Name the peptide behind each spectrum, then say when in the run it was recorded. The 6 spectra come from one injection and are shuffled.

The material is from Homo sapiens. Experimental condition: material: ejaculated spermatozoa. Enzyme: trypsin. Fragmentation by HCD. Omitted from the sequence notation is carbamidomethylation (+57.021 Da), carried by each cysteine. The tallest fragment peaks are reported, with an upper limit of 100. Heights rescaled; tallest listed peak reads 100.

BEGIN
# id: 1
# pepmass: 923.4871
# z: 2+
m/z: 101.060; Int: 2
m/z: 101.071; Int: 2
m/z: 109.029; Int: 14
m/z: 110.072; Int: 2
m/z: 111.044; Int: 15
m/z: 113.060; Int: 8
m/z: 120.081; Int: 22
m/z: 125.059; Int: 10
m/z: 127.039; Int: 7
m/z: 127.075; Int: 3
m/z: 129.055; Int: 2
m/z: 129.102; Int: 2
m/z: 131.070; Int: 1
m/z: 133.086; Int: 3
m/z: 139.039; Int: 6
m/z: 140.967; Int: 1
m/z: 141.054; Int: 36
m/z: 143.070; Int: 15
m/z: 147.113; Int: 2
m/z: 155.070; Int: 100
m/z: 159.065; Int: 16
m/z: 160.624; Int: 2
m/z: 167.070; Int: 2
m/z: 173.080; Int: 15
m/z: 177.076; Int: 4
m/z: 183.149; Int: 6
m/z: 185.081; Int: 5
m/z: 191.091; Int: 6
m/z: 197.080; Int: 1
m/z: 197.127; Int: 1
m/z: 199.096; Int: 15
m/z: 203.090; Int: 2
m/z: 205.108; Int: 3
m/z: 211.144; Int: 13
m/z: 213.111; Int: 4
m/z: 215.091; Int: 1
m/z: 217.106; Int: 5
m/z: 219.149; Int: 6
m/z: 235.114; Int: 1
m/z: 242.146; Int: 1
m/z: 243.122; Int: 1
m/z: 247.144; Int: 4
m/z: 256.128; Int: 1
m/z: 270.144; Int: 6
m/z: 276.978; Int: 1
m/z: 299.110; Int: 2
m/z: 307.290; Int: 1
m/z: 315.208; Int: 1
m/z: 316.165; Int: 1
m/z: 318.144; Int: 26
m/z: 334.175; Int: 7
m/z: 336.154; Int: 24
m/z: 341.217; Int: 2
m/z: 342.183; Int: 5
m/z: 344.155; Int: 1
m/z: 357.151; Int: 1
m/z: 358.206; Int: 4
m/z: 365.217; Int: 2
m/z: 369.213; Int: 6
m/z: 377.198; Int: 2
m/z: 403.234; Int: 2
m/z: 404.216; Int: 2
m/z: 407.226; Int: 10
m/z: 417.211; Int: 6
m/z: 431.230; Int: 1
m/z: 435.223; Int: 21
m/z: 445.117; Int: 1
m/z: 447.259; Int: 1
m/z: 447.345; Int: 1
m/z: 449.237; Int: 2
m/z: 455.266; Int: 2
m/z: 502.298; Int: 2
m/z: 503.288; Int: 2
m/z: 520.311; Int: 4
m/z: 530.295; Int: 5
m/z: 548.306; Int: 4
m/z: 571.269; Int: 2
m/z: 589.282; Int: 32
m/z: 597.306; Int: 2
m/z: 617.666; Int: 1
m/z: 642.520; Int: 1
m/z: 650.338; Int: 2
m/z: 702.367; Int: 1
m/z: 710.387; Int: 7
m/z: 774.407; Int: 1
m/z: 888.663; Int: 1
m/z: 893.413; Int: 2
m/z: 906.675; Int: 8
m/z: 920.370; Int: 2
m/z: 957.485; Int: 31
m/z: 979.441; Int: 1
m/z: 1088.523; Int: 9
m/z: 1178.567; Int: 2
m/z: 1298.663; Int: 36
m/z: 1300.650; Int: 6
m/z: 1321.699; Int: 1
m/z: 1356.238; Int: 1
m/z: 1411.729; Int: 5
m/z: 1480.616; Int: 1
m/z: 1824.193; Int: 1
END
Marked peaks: {"y1 +K": 147.11, "y3 +TE": 377.20, "y5 +PD": 589.28, "y6 +L": 702.37, "y9 +PSA": 957.49, "y10 +M": 1088.52, "y12 +PL": 1298.66, "y13 +L": 1411.73, "b3 +TSF": 336.15, "b4 +V": 435.22, "b5 +L": 548.31, "y1-H2O": 129.10, "y5-H2O": 571.27, "b3-H2O": 318.14, "b4-H2O": 417.21, "b5-H2O": 530.30, "a4": 407.23, "a5": 520.31, "internal PSA": 256.13, "internal SFV-H2O": 316.17, "internal SFV": 334.18, "internal PLM": 342.18, "internal PSAL": 369.21, "internal SFVL": 447.26, "internal LPLM": 455.27, "internal PLMPSA": 597.31, "Imm-F": 120.08}
Rank 1: TSFVLPLMPSALPDTEK
Estimated confidence: secure
Elution time: 107.4 minutes

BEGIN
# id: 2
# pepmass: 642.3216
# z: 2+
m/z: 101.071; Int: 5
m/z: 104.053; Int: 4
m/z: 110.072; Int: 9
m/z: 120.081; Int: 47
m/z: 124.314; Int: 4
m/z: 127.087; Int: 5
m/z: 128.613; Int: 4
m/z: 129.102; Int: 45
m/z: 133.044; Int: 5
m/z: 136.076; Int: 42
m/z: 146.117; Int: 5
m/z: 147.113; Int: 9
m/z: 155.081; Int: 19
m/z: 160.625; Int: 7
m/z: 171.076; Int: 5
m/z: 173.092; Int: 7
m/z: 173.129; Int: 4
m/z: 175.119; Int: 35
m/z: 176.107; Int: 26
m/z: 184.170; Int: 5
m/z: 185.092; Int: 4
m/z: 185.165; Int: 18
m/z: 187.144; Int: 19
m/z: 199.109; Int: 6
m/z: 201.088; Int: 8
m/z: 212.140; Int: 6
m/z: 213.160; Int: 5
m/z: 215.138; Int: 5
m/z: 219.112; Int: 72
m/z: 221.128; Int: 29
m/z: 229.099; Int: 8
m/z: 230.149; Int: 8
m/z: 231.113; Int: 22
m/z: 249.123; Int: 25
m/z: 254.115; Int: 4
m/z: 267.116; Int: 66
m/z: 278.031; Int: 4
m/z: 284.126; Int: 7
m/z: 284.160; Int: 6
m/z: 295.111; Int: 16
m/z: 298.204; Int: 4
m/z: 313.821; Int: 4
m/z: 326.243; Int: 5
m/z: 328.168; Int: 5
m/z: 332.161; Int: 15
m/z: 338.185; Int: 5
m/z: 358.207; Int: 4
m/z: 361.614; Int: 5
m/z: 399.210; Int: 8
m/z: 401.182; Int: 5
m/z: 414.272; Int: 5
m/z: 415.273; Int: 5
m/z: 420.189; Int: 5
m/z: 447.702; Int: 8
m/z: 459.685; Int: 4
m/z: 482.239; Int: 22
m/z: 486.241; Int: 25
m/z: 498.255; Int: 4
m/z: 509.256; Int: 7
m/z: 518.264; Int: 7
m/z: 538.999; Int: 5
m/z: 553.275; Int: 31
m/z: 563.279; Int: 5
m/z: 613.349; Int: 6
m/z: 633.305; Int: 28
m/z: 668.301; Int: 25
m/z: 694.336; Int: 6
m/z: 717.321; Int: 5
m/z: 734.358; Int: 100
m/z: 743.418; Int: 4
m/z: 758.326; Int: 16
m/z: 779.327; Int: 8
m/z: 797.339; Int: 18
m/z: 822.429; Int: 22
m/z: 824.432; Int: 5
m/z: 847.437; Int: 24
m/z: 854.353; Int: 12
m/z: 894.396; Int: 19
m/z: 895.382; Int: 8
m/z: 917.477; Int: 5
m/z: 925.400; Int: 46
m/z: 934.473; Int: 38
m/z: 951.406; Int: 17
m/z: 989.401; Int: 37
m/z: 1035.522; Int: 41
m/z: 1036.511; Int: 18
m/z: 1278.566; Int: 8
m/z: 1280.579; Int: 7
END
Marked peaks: {"y1 +R": 175.12, "y3 +SH": 399.21, "y4 +S": 486.24, "y5 +F": 633.31, "y6 +T": 734.36, "y7 +I": 847.44, "y8 +S": 934.47, "y9 +T": 1035.52, "y9++": 518.26, "b2 +FT": 249.12, "y9-H2O++": 509.26, "b2-H2O": 231.11, "b3-H2O": 332.16, "a2": 221.13, "Imm-H": 110.07, "Imm-F": 120.08}
Rank 1: FTTSITFSSHR
Estimated confidence: secure
Elution time: 69.7 minutes

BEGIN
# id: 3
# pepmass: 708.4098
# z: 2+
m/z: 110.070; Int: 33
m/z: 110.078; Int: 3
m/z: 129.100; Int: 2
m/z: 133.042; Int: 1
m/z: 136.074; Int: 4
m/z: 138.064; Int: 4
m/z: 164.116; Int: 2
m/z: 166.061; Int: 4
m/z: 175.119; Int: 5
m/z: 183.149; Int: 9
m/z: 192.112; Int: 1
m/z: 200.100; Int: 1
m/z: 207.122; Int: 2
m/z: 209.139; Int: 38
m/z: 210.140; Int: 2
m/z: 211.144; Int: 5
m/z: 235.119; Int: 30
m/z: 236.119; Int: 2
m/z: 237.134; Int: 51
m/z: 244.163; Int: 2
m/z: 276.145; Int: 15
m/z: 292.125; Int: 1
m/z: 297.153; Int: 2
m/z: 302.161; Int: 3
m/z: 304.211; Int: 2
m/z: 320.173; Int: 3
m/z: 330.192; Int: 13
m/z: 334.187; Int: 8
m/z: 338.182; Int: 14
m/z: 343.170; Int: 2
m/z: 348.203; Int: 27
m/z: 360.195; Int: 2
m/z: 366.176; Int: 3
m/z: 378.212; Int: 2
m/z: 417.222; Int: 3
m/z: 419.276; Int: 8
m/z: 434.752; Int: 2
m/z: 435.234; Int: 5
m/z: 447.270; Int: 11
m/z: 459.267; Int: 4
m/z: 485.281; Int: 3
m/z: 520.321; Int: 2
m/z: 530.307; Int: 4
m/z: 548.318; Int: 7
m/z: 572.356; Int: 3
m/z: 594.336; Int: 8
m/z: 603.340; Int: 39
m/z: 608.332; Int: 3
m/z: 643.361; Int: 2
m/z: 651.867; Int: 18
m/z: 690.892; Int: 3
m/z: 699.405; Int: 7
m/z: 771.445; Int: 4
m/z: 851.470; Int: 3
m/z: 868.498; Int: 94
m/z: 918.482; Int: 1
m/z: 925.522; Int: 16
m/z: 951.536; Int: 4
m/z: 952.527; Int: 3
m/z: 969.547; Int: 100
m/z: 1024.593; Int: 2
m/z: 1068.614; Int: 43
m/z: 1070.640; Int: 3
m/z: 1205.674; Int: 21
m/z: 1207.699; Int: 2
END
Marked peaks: {"y1 +R": 175.12, "y3 +NA": 360.20, "y4 +V": 459.27, "y5 +I": 572.36, "y7 +AQ": 771.45, "y8 +P": 868.50, "y8++": 434.75, "y9 +T": 969.55, "y9++": 485.28, "y10 +V": 1068.61, "y11 +H": 1205.67, "y11++": 603.34, "y12++ +P": 651.87, "b2 +LP": 211.14, "b3 +H": 348.20, "b4 +V": 447.27, "b5 +T": 548.32, "y3-NH3": 343.17, "y8-NH3": 851.47, "y9-H2O": 951.54, "y9-NH3": 952.53, "y11-H2O++": 594.34, "b3-H2O": 330.19, "b5-H2O": 530.31, "a2": 183.15, "a4": 419.28, "a5": 520.32, "parent-H2O++": 699.41, "internal AQ": 200.10, "internal PH-CO": 207.12, "internal HV-CO": 209.14, "internal PH": 235.12, "internal HV": 237.13, "internal PAQ": 297.15, "internal HVT-H2O": 320.17, "internal PHV": 334.19, "internal HVT": 338.18, "internal PHVT": 435.23, "Imm-H": 110.07}
Rank 1: LPHVTPAQIVNAR
Estimated confidence: secure
Elution time: 79.3 minutes

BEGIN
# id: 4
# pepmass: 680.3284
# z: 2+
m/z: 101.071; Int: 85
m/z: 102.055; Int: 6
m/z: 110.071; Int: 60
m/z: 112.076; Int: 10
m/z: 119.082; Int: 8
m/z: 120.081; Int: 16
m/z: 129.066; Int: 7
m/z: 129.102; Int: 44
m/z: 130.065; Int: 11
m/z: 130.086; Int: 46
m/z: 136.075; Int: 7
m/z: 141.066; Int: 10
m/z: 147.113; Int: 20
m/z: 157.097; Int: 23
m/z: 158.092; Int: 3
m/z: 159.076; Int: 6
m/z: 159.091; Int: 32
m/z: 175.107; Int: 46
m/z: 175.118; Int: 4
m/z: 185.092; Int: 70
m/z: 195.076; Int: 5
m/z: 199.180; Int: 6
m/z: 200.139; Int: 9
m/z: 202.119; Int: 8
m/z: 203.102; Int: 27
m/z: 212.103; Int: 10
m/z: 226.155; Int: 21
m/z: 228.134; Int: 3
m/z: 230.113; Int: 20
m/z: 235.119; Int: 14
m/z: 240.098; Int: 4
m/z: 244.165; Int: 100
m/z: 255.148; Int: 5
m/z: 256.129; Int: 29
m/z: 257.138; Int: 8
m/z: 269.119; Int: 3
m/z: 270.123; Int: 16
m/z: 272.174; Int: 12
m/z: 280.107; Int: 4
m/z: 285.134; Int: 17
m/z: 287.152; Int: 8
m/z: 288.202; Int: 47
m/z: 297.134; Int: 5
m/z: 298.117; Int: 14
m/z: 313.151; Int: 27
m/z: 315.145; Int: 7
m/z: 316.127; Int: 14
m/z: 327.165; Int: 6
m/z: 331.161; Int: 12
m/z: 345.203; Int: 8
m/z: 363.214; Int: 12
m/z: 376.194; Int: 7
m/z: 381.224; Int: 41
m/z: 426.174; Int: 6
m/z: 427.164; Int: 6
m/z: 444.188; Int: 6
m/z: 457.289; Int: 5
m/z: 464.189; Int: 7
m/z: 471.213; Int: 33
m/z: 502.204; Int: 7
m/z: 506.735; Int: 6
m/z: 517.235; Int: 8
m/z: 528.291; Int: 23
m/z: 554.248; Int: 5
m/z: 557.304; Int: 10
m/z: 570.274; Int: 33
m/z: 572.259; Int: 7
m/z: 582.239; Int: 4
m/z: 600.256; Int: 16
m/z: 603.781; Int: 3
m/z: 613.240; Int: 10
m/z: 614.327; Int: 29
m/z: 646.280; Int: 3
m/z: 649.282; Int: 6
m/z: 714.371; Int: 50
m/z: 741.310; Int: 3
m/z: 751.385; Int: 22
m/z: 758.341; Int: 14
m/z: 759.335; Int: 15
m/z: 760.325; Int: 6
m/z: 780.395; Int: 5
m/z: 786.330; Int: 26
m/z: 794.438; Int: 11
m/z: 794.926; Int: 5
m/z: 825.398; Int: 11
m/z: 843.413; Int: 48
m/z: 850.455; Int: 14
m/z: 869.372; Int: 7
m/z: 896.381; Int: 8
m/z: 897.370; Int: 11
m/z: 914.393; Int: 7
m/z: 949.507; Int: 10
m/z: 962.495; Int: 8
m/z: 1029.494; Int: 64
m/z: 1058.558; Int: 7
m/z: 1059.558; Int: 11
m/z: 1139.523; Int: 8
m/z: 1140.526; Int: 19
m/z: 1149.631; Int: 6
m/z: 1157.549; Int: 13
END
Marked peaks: {"y1 +K": 147.11, "y2 +P": 244.17, "y3 +H": 381.22, "y4 +F": 528.29, "y5 +W": 714.37, "y6 +E": 843.41, "y7 +W": 1029.49, "y8 +Q": 1157.55, "b2 +TT": 203.10, "b3 +Q": 331.16, "b4 +W": 517.24, "b5 +E": 646.28, "y1-H2O": 129.10, "y1-NH3": 130.09, "y2-H2O": 226.16, "y3-H2O": 363.21, "y6-H2O": 825.40, "y7-NH3++": 506.74, "y8-NH3": 1140.53, "y8-H2O++": 570.27, "b2-H2O": 185.09, "b3-H2O": 313.15, "a2": 175.11, "internal TQ-CO": 202.12, "internal TQ-H2O": 212.10, "internal TQ": 230.11, "internal HP": 235.12, "internal FH-CO": 257.14, "internal FH": 285.13, "internal QW-CO": 287.15, "internal WE-H2O": 298.12, "internal QW": 315.15, "internal WE": 316.13, "internal QWE-H2O": 426.17, "internal QWE": 444.19, "internal WFH": 471.21, "internal WEW": 502.20, "internal EWFH": 600.26, "Imm-Q": 101.07, "Imm-E": 102.06, "Imm-H": 110.07, "Imm-F": 120.08, "Imm-W": 159.09}
Rank 1: TTQWEWFHPK
Estimated confidence: secure
Elution time: 91.8 minutes

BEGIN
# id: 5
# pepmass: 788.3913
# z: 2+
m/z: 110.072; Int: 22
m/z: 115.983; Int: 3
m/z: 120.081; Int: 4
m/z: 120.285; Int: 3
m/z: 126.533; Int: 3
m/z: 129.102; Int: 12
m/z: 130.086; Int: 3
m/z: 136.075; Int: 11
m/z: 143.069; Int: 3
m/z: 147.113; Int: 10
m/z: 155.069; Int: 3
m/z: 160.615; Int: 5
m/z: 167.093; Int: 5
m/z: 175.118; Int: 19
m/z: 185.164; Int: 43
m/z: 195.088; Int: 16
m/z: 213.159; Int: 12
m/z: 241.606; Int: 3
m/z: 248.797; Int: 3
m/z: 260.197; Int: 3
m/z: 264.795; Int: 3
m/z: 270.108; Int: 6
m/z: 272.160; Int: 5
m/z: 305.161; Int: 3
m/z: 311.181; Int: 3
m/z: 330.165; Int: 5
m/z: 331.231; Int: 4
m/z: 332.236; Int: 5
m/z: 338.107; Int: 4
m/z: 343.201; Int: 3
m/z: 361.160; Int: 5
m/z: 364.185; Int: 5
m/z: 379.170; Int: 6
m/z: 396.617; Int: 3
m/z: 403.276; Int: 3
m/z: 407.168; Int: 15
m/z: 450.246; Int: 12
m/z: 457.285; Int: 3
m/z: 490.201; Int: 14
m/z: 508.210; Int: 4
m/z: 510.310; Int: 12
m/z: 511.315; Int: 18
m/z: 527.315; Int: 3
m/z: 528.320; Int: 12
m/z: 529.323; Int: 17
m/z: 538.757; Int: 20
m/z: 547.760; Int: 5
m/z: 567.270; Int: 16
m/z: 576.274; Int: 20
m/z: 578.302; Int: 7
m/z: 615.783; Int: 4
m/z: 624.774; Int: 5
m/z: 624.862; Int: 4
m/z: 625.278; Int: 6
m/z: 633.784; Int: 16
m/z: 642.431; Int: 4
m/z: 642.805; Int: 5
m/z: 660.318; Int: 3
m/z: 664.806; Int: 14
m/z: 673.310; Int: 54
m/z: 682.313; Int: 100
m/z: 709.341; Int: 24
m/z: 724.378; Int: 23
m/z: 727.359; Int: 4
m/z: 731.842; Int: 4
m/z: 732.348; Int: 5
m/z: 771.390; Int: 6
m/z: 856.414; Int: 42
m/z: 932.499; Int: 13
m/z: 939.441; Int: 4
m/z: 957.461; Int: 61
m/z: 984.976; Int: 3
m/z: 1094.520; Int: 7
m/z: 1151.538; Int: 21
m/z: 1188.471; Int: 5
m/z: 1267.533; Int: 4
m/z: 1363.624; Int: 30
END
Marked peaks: {"y1 +R": 175.12, "y4 +AGF": 450.25, "y5 +Q": 578.30, "y6 +M": 709.34, "y7 +F": 856.41, "y8 +T": 957.46, "y9 +H": 1094.52, "y9++": 547.76, "y10 +G": 1151.54, "y10++": 576.27, "y11++ +D": 633.78, "y12 +P": 1363.62, "y12++": 682.31, "y13++ +V": 731.84, "b2 +IV": 213.16, "y2-NH3": 305.16, "y8-H2O": 939.44, "y9-H2O++": 538.76, "y10-H2O++": 567.27, "y11-H2O++": 624.77, "y11-NH3++": 625.28, "y12-H2O++": 673.31, "a2": 185.16, "internal GH-CO": 167.09, "internal GH": 195.09, "internal PDG": 270.11, "internal PDGH": 407.17, "internal PDGHT": 508.21, "Imm-H": 110.07, "Imm-F": 120.08, "y13++ iso1": 732.35}
Rank 1: IVPDGHTFMQAGFR
Estimated confidence: secure
Elution time: 86.3 minutes

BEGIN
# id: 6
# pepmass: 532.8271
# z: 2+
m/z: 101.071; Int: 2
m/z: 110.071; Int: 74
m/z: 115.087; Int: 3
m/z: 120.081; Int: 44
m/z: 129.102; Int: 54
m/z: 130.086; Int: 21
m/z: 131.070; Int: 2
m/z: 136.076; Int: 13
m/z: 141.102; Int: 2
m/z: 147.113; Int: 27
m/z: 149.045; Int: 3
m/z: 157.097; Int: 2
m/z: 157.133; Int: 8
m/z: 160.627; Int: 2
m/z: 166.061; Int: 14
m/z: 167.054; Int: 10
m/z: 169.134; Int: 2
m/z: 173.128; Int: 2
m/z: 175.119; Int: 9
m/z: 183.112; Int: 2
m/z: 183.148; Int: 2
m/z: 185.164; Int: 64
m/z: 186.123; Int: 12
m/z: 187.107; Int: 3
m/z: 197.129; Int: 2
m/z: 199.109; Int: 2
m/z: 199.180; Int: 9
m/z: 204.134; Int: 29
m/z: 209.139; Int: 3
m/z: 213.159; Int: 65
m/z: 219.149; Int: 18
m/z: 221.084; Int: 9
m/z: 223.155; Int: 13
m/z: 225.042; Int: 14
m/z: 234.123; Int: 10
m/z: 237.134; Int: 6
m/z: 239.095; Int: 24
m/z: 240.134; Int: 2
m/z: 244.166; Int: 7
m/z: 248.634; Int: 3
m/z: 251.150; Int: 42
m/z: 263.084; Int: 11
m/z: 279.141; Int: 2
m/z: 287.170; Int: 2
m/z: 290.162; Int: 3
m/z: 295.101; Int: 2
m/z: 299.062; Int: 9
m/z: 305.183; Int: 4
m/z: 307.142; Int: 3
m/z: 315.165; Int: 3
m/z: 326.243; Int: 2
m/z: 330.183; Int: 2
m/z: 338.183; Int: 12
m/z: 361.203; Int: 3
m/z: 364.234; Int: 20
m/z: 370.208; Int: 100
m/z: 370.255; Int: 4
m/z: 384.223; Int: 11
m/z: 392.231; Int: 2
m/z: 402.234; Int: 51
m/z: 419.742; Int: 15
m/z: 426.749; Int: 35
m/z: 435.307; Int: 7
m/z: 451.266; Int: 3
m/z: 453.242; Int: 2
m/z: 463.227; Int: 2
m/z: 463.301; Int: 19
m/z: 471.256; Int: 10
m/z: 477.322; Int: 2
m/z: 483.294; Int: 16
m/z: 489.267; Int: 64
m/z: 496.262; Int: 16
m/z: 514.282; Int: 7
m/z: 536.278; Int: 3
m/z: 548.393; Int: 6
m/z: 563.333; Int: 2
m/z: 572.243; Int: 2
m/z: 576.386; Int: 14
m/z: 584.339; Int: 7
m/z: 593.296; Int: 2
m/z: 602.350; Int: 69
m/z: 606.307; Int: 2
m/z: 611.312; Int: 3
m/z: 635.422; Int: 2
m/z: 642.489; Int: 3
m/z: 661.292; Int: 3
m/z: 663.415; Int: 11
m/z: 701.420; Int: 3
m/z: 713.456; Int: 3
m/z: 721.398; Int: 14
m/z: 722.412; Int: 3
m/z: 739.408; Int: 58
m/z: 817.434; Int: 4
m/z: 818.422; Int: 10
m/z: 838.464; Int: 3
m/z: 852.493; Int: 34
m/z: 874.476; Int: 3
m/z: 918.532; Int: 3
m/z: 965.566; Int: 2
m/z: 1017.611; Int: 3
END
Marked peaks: {"y1 +K": 147.11, "y2 +G": 204.13, "y3 +T": 305.18, "y4 +P": 402.23, "y5 +S": 489.27, "y6 +L": 602.35, "y7 +H": 739.41, "y7++": 370.21, "y8 +I": 852.49, "y8++": 426.75, "y9++ +L": 483.29, "b2 +VL": 213.16, "b3 +I": 326.24, "b4 +H": 463.30, "b5 +L": 576.39, "b6 +S": 663.42, "b9 +PTG": 918.53, "y1-H2O": 129.10, "y1-NH3": 130.09, "y2-H2O": 186.12, "y2-NH3": 187.11, "y3-H2O": 287.17, "y4-H2O": 384.22, "y5-H2O": 471.26, "y6-H2O": 584.34, "y7-H2O": 721.40, "y7-H2O++": 361.20, "a2": 185.16, "a4": 435.31, "a5": 548.39, "a6": 635.42, "internal PT": 199.11, "internal IH-CO": 223.16, "internal IH": 251.15, "internal HLS": 338.18, "internal LIH": 364.23, "internal IHLS": 451.27, "Imm-H": 110.07}
Rank 1: VLIHLSPTGK
Estimated confidence: secure
Elution time: 67.6 minutes